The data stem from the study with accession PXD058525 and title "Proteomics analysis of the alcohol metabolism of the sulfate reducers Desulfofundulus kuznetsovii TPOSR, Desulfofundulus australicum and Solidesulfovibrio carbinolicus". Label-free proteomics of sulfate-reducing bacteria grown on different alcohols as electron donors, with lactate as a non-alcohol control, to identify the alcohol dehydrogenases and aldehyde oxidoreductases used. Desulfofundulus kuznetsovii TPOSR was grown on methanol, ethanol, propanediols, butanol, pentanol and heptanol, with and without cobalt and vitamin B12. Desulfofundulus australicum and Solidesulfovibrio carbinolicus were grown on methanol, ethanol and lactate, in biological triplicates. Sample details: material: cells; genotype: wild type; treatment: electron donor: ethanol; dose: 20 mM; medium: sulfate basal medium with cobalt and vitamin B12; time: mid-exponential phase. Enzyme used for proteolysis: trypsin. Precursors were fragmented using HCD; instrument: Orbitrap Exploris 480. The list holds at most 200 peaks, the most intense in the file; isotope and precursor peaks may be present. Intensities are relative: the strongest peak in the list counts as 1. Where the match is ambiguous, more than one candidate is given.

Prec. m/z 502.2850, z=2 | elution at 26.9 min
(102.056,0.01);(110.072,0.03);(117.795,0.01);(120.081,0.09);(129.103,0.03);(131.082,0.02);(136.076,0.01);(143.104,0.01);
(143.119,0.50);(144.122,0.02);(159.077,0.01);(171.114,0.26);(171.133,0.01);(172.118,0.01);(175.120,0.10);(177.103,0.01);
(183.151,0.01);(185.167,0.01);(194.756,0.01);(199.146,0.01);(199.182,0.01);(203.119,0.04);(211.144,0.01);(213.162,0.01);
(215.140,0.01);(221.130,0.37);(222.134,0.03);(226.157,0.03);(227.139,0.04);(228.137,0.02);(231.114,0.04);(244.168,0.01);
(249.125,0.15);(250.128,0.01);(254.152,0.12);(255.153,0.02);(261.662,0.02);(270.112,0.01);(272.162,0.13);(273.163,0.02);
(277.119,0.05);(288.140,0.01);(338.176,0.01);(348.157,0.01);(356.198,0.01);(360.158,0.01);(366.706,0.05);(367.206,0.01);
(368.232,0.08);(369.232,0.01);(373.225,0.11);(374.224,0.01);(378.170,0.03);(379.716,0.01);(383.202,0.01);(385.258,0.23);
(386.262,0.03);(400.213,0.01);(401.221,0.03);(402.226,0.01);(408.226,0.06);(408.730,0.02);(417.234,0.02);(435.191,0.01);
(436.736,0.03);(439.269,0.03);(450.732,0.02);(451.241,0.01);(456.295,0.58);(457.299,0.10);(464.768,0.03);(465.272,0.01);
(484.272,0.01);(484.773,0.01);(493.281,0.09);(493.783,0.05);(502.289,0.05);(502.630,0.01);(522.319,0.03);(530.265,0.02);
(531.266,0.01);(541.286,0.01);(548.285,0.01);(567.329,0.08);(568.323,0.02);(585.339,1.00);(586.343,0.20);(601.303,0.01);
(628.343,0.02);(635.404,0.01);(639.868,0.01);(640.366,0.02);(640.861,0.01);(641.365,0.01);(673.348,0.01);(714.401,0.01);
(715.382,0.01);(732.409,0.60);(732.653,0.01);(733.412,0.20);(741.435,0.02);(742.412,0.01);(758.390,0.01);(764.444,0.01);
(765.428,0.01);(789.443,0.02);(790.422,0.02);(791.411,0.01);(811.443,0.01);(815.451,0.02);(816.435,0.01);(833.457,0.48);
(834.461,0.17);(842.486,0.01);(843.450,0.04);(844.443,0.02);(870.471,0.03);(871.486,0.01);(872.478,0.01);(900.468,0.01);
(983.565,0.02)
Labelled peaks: y1 (175.120) | y3 (385.258) | y4 (456.295) | y5 (585.339) | y6 (732.409) | y6++ (366.706) | y7 (833.457) | y7++ (417.234) | b2 (171.114) | b3 (272.162) | y3-NH3 (368.232) | y4-NH3 (439.269) | y5-H2O (567.329) | y6-H2O (714.401) | y6-NH3 (715.382) | y7-H2O (815.451) | y7-NH3 (816.435) | y7-H2O++ (408.226) | y8-H2O++ (464.768) | b3-H2O (254.152) | b4-H2O (401.221) | b5-H2O (530.265) | b6-H2O (601.303) | b8-H2O (811.443) | a2 (143.119) | a3 (244.168) | precursor-H2O++ (493.281) | int. PL-CO (183.151) | int. PL (211.144) | int. LT (215.140) | int. TF-CO (221.130) | int. TF-H2O (231.114) | int. TF (249.125) | int. FE (277.119) | int. FEA (348.157) | int. TFE-H2O (360.158) | int. TFE (378.170) | Imm-E (102.056) | Imm-F (120.081) | a2 isotope (144.122) | b2 isotope (172.118) | int. TF-CO isotope (222.134) | int. TF isotope (250.128) | b3-H2O isotope (255.153) | b3 isotope (273.163) | y6++ isotope (367.206) | y3-NH3 isotope (369.232) | y3 isotope (386.262) | b4-H2O isotope (402.226) | y7-H2O++ isotope (408.730) | y4 isotope (457.299) | y8-H2O++ isotope (465.272) | precursor-H2O++ isotope (493.783) | b5-H2O isotope (531.266) | y5 isotope (586.343) | y6 isotope (733.412) | y7 isotope (834.461)
Proposed peptide: GLTFEAPLR, probability 99%
PTMs: none | Mass error: +5.6 ppm | Matched intensity: 85% | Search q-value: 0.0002 | Source protein: DNA-directed RNA polymerase subunit beta (rpoB, A0A4P6HLU9)